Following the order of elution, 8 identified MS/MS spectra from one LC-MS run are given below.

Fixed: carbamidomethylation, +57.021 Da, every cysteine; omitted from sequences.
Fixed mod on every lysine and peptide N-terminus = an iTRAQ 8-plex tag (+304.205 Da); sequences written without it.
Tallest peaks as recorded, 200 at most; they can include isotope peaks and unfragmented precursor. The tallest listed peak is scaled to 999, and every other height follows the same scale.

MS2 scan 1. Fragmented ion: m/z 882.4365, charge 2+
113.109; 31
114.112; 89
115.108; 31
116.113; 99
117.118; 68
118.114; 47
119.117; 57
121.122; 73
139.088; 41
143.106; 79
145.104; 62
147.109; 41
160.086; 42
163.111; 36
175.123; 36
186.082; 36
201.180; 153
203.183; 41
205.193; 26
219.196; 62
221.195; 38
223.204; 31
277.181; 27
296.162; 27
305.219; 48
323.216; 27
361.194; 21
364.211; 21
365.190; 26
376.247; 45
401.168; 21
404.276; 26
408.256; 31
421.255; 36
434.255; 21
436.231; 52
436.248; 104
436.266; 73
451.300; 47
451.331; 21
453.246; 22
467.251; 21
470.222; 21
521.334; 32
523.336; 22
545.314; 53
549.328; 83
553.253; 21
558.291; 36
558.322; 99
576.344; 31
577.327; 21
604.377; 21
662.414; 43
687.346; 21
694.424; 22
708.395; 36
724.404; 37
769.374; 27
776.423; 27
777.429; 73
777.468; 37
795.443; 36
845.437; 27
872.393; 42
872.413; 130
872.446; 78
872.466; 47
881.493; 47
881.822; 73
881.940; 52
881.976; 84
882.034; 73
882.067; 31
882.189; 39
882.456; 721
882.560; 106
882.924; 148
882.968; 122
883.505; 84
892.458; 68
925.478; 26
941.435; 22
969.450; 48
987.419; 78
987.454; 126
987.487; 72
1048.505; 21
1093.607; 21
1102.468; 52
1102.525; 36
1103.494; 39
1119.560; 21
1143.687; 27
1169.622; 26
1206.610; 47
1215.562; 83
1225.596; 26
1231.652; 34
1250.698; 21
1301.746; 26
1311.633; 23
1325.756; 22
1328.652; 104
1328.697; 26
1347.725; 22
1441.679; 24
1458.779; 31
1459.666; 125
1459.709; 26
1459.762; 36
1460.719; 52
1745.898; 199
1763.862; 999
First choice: MLLDN(+0.98)GQEHVFR
ID confidence: 99%
Runners-up: none
Theoretical neutral mass: 1762.8979 Da
Annotated peaks:
113.109: tag reporter
114.112: tag reporter
115.108: tag reporter
116.113: tag reporter
117.118: tag reporter
118.114: tag reporter
119.117: tag reporter
121.122: tag reporter
175.123: y1
401.168: internal-LDN(+0.98)G
408.256: a1
421.255: y3
436.248: b1
521.334: a2
549.328: b2
558.322: y4
662.414: b3
687.346: y5
777.429: b4
872.446: y7
882.456: parent++
882.968: parent++ isotope
892.458: b5
969.450: y8-H2O
987.454: y8
1102.468: y9
1206.610: b8
1215.562: y10
1311.633: y11-NH3
1328.652: y11

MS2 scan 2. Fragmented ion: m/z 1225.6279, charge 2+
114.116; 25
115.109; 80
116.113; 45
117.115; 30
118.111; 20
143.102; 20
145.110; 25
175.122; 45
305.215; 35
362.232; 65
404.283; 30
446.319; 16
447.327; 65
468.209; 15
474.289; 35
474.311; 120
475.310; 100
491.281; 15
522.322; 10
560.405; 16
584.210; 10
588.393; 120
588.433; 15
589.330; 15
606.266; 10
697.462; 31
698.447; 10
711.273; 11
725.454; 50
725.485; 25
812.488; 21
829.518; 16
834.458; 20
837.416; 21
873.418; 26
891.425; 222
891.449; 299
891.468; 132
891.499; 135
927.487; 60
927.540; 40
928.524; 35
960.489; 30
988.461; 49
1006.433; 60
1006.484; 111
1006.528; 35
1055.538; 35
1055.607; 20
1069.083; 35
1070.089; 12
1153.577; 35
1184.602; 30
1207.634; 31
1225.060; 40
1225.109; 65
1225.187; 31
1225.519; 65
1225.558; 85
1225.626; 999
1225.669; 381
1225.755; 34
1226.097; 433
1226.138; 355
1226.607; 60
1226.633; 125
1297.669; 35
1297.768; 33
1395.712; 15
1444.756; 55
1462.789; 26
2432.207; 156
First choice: GLLHSDQELFN(+0.98)GGSTDSLVR
ID confidence: 90%
Runners-up: none
Theoretical neutral mass: 2449.2392 Da
Annotated peaks:
114.116: tag reporter
115.109: tag reporter
116.113: tag reporter
117.115: tag reporter
118.111: tag reporter
175.122: y1
305.215: intact tag
362.232: b1
447.327: a2
474.311: y4
560.405: a3
588.393: b3
589.330: y5
697.462: a4
725.454: b4
812.488: b5
834.458: y8
837.416: b13++
873.418: y9-H2O
891.449: y9
927.540: b6
988.461: y18++
1006.484: y10
1055.607: b7
1153.577: y11
1184.602: b8
1225.626: parent++
1297.669: b9
1395.712: y13
1444.756: b10

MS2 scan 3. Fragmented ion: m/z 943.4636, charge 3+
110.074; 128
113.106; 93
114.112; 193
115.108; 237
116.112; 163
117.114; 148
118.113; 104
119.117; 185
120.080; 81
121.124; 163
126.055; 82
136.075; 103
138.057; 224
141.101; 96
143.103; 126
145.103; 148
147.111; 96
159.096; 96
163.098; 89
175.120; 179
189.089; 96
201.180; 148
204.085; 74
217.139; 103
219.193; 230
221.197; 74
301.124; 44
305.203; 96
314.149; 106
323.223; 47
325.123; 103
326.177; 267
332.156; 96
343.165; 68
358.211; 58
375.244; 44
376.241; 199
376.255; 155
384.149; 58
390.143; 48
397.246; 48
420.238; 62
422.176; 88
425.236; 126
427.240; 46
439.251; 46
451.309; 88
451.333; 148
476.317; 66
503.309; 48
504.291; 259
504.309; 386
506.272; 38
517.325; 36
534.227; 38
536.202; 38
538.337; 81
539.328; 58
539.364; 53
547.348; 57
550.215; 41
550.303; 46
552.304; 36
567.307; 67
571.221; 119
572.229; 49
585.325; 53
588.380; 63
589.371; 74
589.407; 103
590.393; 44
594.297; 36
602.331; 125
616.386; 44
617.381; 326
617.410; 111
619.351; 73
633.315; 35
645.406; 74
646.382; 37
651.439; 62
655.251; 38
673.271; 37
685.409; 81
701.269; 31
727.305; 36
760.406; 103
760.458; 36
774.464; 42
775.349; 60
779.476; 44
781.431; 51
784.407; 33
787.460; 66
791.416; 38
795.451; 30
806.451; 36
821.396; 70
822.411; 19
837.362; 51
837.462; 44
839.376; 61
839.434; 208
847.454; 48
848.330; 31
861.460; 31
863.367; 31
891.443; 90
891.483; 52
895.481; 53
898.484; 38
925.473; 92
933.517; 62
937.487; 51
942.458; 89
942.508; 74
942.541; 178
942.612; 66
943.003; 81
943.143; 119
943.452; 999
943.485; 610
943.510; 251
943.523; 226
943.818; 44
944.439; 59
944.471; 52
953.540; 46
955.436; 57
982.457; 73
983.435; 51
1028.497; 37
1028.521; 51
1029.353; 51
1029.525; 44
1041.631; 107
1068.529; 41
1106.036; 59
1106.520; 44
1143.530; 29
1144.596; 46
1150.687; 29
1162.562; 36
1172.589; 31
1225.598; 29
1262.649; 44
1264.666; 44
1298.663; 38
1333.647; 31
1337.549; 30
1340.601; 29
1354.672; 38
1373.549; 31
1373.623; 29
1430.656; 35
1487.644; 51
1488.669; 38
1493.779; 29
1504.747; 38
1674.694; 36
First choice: AQIPLDVIWNDDDHMDGHK at M+1
ID confidence: 90%
Runners-up: AQIPLDVIWN(+0.98)DDDHMDGHK 5%
Either deamidation, or the instrument picked a heavier isotope.
Theoretical neutral mass: 2826.4220 Da
Annotated peaks, assuming the first:
110.074: imm. H
113.106: tag reporter
114.112: tag reporter
115.108: tag reporter
116.112: tag reporter
117.114: tag reporter
118.113: tag reporter
119.117: tag reporter
326.177: internal-PLD
376.255: b1
425.236: internal-PLDV
439.251: internal-IPLD
451.309: y1
476.317: a2
504.309: b2
506.272: y6-NH3++
588.380: y2
589.407: a3
617.381: b3
645.406: y3
760.406: y4
837.362: y11++
891.483: y5
937.487: parent-NH3+++
943.143: parent+++
943.485: parent+++ isotope
943.818: parent+++ 2nd isotope
1028.521: y6
1029.525: y6 isotope
1041.631: b7
1106.036: y16++
1106.520: y16++ isotope
1143.530: y7
1162.562: y17++
1373.623: y9
1487.644: y10
1488.669: y10 isotope

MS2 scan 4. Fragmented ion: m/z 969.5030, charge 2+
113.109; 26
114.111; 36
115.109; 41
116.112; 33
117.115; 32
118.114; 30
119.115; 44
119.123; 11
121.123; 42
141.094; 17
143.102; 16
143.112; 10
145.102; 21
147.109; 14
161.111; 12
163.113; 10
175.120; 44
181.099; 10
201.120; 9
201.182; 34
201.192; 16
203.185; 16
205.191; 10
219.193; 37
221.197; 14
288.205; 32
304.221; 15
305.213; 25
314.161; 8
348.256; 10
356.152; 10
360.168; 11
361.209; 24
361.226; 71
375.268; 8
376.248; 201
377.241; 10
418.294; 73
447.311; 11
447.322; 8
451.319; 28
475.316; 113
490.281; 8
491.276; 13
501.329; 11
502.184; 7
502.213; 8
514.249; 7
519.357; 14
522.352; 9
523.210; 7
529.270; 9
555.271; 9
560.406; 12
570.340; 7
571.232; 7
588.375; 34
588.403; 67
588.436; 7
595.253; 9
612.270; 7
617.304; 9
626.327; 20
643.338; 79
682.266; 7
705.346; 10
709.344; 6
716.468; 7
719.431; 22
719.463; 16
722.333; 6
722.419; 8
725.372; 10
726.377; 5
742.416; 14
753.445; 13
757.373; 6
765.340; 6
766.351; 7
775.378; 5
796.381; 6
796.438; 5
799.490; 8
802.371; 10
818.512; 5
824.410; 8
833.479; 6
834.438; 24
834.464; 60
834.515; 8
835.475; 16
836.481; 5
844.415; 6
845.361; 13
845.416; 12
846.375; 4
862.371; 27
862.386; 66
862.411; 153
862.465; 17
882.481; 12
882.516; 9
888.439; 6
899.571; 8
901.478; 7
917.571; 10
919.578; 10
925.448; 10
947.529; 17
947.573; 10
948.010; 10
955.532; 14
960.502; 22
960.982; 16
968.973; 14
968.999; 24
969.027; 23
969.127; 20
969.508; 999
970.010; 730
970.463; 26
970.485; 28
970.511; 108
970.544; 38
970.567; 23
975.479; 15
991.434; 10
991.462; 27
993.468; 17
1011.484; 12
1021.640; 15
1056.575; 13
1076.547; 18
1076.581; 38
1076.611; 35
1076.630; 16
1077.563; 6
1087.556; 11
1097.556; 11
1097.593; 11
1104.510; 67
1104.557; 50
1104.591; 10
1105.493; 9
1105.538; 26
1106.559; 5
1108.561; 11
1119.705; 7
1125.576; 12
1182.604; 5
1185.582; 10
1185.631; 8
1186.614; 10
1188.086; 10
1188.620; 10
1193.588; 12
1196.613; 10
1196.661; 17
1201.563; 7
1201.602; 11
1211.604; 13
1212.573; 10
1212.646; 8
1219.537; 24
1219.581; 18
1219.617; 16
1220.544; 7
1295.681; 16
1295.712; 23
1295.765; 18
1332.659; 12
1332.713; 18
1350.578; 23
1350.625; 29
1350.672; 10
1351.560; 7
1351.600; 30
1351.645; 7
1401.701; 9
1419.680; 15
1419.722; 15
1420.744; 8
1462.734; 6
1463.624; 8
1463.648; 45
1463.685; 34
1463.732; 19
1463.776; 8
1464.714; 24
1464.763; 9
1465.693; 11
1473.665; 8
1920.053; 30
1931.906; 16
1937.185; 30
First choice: LTSFETNVVPEEIR
ID confidence: 99%
Runners-up: none
Theoretical neutral mass: 1937.0413 Da
Annotated peaks:
113.109: tag reporter
114.111: tag reporter
115.109: tag reporter
116.112: tag reporter
117.115: tag reporter
118.114: tag reporter
119.115: tag reporter
121.123: tag reporter
175.120: y1
288.205: y2
305.213: intact tag
418.294: b1
501.329: b2-H2O
519.357: b2
529.270: y4-NH3
588.375: b3-H2O
626.327: y5-NH3
643.338: y5
725.372: y6-NH3
726.377: y6-NH3 isotope
742.416: y6
753.445: b4
882.481: b5
955.532: y8
960.502: parent-H2O++
1056.575: y9
1097.593: b7
1185.631: y10
1196.661: b8
1295.712: b9
1332.659: y11
1401.701: y12-H2O
1419.722: y12
1420.744: y12 isotope

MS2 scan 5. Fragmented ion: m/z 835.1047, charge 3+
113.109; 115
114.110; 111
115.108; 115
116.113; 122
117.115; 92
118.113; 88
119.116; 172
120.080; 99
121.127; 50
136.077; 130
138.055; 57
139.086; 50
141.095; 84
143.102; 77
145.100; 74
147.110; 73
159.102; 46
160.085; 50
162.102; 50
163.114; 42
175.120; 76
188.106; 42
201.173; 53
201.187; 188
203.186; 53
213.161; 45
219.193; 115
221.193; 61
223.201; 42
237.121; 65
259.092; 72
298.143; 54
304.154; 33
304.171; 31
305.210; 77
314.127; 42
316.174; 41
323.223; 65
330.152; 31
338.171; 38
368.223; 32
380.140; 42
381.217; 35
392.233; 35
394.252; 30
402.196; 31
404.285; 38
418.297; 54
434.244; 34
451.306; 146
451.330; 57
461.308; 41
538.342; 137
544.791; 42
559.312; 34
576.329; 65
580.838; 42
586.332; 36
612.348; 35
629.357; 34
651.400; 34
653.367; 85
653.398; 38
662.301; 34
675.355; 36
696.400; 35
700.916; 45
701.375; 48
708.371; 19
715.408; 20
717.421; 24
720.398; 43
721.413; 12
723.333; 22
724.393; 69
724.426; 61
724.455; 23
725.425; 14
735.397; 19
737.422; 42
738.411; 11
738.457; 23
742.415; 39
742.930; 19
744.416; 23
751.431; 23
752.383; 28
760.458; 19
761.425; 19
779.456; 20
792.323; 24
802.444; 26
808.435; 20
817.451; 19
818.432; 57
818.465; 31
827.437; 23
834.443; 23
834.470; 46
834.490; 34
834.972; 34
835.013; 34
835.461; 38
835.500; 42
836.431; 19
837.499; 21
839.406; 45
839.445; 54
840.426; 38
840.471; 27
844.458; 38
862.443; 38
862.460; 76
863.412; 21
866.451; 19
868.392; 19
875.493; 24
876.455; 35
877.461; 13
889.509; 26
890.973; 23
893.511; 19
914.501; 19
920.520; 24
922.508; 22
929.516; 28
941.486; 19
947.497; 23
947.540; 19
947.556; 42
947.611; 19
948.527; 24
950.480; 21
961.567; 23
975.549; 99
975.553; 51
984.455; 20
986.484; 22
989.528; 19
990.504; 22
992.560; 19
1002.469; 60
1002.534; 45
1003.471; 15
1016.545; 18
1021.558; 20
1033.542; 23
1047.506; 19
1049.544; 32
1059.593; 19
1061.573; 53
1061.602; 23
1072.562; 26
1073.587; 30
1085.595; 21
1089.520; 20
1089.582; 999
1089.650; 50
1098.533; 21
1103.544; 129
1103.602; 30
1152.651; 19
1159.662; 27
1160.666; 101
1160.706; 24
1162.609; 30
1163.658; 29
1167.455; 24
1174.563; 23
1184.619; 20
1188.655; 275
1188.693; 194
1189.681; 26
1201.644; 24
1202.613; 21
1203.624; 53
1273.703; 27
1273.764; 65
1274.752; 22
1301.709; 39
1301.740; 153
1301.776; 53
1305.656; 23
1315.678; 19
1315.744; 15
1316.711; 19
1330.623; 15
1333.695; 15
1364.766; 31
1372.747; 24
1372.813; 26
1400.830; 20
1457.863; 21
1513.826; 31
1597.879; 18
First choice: RDGQTLNVLVTYDAN(+0.98)SK
ID confidence: 99%
Runners-up: none
Theoretical neutral mass: 2502.3539 Da
Annotated peaks:
113.109: tag reporter
114.110: tag reporter
115.108: tag reporter
116.113: tag reporter
117.115: tag reporter
118.113: tag reporter
119.116: tag reporter
136.077: imm. Y
305.210: intact tag
380.140: internal-TYD
381.217: b4++
451.330: y1
461.308: b1
538.342: y2
559.312: b2-NH3
576.329: b2
586.332: b8-NH3++
651.400: b9++
653.367: y3
700.916: b10++
724.426: y4
725.425: y4 isotope
742.415: b11-H2O++
742.930: b11-NH3++
744.416: b4-NH3
751.431: b11++
761.425: b4
834.470: a5
839.445: y5
844.458: b5-H2O
862.460: b5
947.556: a6
975.553: b6
984.455: y6-H2O
1002.534: y6
1061.602: a7
1072.562: b7-NH3
1089.582: b7
1103.544: y7
1160.666: a8
1184.619: y8-H2O
1188.655: b8
1202.613: y8
1301.740: b9
1315.678: y9
1372.813: a10
1400.830: b10

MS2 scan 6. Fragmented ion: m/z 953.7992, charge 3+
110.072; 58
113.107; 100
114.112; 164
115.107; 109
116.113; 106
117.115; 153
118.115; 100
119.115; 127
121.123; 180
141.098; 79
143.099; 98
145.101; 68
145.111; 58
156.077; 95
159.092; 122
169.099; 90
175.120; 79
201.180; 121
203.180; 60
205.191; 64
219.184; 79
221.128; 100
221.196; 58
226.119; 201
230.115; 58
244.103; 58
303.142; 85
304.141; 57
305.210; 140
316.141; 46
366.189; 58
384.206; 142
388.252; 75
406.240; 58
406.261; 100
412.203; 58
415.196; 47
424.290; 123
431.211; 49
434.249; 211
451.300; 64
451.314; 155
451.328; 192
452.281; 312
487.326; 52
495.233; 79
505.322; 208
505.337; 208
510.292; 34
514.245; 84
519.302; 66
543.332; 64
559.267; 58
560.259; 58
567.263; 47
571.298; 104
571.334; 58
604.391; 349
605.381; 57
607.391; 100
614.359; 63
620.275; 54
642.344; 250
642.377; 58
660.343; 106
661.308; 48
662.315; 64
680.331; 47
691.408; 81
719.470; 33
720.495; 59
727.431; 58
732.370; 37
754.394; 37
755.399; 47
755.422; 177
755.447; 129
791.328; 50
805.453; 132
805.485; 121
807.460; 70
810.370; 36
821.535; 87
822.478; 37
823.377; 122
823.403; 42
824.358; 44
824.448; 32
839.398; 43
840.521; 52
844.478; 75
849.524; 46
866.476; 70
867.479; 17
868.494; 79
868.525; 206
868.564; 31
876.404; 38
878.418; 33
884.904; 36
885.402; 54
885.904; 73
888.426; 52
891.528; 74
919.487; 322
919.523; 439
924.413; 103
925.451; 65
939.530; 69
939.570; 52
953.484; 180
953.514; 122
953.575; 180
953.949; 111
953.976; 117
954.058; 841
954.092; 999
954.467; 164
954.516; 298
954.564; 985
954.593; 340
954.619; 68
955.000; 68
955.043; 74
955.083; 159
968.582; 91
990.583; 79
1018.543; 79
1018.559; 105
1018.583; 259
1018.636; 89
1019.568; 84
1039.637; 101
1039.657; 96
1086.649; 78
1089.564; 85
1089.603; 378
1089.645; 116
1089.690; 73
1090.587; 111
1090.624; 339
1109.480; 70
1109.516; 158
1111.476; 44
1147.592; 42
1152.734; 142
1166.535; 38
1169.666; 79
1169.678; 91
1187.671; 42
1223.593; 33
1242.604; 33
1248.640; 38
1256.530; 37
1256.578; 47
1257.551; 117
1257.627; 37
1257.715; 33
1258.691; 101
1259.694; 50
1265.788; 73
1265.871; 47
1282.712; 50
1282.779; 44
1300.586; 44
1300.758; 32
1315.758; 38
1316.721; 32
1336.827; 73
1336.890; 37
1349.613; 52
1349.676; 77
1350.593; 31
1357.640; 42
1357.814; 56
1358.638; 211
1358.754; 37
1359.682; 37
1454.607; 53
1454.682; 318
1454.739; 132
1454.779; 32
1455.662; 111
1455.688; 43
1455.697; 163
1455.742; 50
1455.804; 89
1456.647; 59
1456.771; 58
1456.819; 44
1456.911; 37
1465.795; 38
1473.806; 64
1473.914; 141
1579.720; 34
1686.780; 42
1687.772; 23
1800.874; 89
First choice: TVVSNNVAPAGWTFGQTYTGAQFH at M+2
ID confidence: 90%
Runners-up: TVVSNNVAPAGWTFGQ(+0.98)TYTGAQFH at M+1 10%
Either deamidation, or the instrument picked a heavier isotope.
Theoretical neutral mass: 2856.4138 Da
Annotated peaks, assuming the first:
110.072: imm. H
113.107: tag reporter
114.112: tag reporter
115.107: tag reporter
116.113: tag reporter
117.115: tag reporter
118.115: tag reporter
119.115: tag reporter
121.123: tag reporter
156.077: y1
159.092: imm. W
226.119: internal-PAG
230.115: internal-TGA
303.142: y2
305.210: intact tag
406.261: b1
412.203: y7++
415.196: internal-VSNN
431.211: y3
487.326: b2-H2O
505.322: b2
559.267: y5
604.391: b3
620.275: y11-NH3++
691.408: b4
805.485: b5
823.377: y7
876.404: y16-NH3++
884.904: y16++
885.402: y16++ isotope
885.904: y16++ 2nd isotope
891.528: a6
919.523: b6
924.413: y8
990.583: a7
1018.583: b7
1089.603: b8
1109.516: y10
1169.666: b9-NH3
1256.578: y11
1257.715: b10
1357.640: y12
1358.638: y12 isotope

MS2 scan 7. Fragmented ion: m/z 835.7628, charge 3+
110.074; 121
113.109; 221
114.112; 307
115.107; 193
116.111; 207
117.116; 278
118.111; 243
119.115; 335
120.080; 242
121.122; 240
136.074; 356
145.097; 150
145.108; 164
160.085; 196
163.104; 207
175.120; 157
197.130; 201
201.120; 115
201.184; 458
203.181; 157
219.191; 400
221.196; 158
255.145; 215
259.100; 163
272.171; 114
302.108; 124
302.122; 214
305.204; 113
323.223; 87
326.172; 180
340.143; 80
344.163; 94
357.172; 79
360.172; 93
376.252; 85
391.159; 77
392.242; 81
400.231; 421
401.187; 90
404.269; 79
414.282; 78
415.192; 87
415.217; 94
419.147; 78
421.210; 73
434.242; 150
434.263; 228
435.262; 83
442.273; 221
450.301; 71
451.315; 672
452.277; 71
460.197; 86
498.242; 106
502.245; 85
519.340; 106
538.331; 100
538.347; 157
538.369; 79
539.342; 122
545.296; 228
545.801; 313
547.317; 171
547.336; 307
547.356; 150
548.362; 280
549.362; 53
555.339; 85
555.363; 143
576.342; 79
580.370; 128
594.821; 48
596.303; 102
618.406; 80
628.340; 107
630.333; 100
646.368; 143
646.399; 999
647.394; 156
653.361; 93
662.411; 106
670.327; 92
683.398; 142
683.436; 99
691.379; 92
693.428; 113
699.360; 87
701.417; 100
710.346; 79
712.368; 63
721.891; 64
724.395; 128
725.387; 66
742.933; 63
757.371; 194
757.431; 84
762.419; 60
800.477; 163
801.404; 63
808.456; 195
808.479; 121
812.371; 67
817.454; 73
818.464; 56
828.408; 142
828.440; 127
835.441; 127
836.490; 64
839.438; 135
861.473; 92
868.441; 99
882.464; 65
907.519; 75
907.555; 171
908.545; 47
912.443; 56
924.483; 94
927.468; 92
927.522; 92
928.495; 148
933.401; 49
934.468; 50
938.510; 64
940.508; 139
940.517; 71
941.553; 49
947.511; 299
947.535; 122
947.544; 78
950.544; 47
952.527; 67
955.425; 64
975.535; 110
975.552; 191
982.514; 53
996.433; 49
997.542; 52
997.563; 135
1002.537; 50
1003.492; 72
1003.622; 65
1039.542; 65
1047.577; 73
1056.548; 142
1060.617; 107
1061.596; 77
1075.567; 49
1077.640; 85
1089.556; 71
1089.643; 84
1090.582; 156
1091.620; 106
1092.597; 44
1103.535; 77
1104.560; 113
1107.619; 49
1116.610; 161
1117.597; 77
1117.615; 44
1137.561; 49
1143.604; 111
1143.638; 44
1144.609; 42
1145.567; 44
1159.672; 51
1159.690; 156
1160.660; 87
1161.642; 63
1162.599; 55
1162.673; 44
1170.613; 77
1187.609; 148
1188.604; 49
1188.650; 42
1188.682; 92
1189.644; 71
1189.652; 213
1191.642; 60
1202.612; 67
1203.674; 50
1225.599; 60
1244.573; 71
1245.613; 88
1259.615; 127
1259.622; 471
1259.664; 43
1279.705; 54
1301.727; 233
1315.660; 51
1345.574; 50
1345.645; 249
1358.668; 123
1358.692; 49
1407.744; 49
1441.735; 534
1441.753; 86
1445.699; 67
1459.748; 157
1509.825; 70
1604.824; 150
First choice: EIVPGM(+15.99)IVTGMEVAEIDGAPR at M+1
ID confidence: 98%
Runners-up: none
Theoretical neutral mass: 2503.2969 Da
Annotated peaks:
113.109: tag reporter
114.112: tag reporter
115.107: tag reporter
116.111: tag reporter
117.116: tag reporter
118.111: tag reporter
119.115: tag reporter
121.122: tag reporter
175.120: y1
255.145: y2-NH3
272.171: y2
326.172: y3-NH3
357.172: internal-IDGA
400.231: y4
401.187: internal-VPGM(+15.99)
434.263: b1
435.262: b1 isotope
498.242: y5-NH3
519.340: a2
547.336: b2
618.406: a3
628.340: y6
646.399: b3
647.394: b3 isotope
757.371: y7
800.477: b5
828.408: y8
835.441: parent+++
927.468: y9
947.511: b6
1039.542: y10-NH3
1056.548: y10
1060.617: b7
1159.690: b8
1187.609: y11
1188.604: y11 isotope
1244.573: y12
1345.645: y13

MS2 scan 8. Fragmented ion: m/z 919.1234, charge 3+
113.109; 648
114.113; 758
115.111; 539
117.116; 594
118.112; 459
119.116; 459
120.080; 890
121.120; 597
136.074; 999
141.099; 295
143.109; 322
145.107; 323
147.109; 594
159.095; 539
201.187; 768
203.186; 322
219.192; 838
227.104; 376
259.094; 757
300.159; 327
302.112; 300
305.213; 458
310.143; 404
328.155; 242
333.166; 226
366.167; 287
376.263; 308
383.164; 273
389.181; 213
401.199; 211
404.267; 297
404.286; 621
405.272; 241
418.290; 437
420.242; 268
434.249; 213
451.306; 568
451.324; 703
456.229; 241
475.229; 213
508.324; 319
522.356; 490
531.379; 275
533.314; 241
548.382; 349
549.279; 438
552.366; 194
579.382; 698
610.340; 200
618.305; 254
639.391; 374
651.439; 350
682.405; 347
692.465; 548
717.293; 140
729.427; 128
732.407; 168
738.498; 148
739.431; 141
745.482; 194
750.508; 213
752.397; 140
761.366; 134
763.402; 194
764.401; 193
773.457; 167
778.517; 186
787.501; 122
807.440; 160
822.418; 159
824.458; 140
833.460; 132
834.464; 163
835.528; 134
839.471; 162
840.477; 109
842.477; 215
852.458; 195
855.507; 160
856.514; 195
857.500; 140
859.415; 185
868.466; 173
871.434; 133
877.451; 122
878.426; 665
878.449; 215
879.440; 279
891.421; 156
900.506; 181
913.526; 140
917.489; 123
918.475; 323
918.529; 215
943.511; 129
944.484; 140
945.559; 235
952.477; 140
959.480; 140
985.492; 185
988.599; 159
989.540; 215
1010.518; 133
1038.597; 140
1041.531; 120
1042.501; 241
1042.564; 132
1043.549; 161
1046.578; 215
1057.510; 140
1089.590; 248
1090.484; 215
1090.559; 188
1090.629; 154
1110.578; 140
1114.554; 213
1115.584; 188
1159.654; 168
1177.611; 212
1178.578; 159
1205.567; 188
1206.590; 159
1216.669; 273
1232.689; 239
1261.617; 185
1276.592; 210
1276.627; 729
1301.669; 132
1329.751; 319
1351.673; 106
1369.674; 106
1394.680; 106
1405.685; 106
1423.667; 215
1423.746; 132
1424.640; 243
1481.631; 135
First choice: VMFSTDGYAFPETFYLGAK at M+3
ID confidence: 99%
Runners-up: none
Theoretical neutral mass: 2751.4079 Da
Annotated peaks:
113.109: tag reporter
114.113: tag reporter
115.111: tag reporter
117.116: tag reporter
118.112: tag reporter
119.116: tag reporter
121.120: tag reporter
136.074: imm. Y
305.213: intact tag
310.143: internal-PET-H2O
328.155: internal-PET
404.286: b1
451.324: y1
475.229: internal-FPET
522.356: y2
579.382: y3
682.405: b3
692.465: y4
852.458: b5-H2O
855.507: y5
856.514: y5 isotope
985.492: b6
1042.501: b7
1205.567: b8
1206.590: b8 isotope
1232.689: y8
1276.627: b9
1329.751: y9
1405.685: b10-H2O
1423.667: b10

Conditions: Sample organism: Arachis hypogaea. Sample conditions: run type: fraction series; material: shell; extract: high-pH reversed-phase peptide fraction; itraq channels: mixed treatment conditions. The sample was digested using trypsin. Acquisition instrument: TripleTOF 5600.